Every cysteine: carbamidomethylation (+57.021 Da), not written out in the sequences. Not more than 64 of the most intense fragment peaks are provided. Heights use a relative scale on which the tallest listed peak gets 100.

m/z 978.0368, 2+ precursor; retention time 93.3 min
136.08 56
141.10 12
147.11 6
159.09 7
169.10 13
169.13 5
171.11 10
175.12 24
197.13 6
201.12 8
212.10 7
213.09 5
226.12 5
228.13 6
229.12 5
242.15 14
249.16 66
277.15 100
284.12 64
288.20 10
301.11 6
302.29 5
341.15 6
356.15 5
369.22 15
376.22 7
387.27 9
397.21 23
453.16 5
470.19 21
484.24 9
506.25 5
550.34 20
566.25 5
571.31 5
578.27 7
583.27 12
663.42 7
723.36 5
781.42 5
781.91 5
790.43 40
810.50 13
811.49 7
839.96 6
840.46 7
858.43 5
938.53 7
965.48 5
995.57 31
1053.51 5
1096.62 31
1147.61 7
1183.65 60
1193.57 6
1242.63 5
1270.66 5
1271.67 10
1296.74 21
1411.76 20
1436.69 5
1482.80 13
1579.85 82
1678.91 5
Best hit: YLVPADLSTGQFIYVIR - confident
Elemental formula: C93H143N21O25
Calculated monoisotopic mass: 1954.0564 Da
Precursor mass error: +1.4 ppm
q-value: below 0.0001
Organism: Ectocarpus siliculosus
Order not fixed by the main ion series: Y1-L2, G10-Q11
Labelled peaks: imm. Y at 136.08, internal-PA-CO at 141.10, internal-PA at 169.10, internal-VP-CO at 169.13, y1 at 175.12, internal-VP at 197.13, internal-LS at 201.12, internal-DL at 229.12, a2 at 249.16, b2 at 277.15, internal-PAD at 284.12, y2 at 288.20, b3 at 376.22, y3 at 387.27, internal-PADL at 397.21, internal-PADLS at 484.24, y4 at 550.34, y5 at 663.42, y14-H2O²⁺ at 781.42, y14-NH3²⁺ at 781.91, y14²⁺ at 790.43, y6 at 810.50, y15²⁺ at 839.96, y15²⁺+i at 840.46, y8 at 995.57, y9 at 1096.62, y10 at 1183.65, y11 at 1296.74, y12 at 1411.76, y13 at 1482.80, y14 at 1579.85, y15 at 1678.91

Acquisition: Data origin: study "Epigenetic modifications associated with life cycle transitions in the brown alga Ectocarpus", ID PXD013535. Species: Ectocarpus siliculosus. The protease used was trypsin. MS instrument: Q Exactive HF-X | fragmentation: HCD.